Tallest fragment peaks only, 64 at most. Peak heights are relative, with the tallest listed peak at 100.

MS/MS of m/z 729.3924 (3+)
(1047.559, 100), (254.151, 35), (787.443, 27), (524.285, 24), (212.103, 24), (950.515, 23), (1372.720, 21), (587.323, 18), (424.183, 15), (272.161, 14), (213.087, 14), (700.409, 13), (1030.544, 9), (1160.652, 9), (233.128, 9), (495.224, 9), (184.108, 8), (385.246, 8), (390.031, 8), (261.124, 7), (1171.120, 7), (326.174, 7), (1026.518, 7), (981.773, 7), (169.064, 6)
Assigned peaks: int PN-CO (184.108), int PN (212.103), int PD (213.087), int PY-CO (233.128), b3-H2O (254.151), int PY (261.124), b3 (272.161), int PDL (326.174), b4 (385.246), int PNPD (424.183), y9++ (524.285), y5 (587.323), b7 (700.409), y7 (787.443), y8 (950.515), b10 (1026.518), y9-NH3 (1030.544), y9 (1047.559), y10 (1160.652), y12 (1372.720)
Best hit: ASIIFAPNPDLPYSLNLANR 90%
Modifications: none
Molecular formula: C100H156N26O29
Error: +1.0 ppm
Share of listed intensity explained: 92%
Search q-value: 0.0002
From protein: Serpin domain-containing protein (RvY_19457-1, A0A1D1WAA6)
Neutral mass: 2185.155 Da
Stretches of unproven order: A1-I3, F5-P7, P9-D10, S14-L15, N16-R20

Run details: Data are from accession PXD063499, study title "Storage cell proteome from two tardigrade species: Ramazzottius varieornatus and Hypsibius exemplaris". Species in the dataset: Ramazzottius varieornatus and Hypsibius exemplaris. Sample conditions: material: storage cells; treatment: starved 48 h. Digestion of the proteins employed trypsin. Instrument: Orbitrap Exploris 480 (fragmentation by HCD).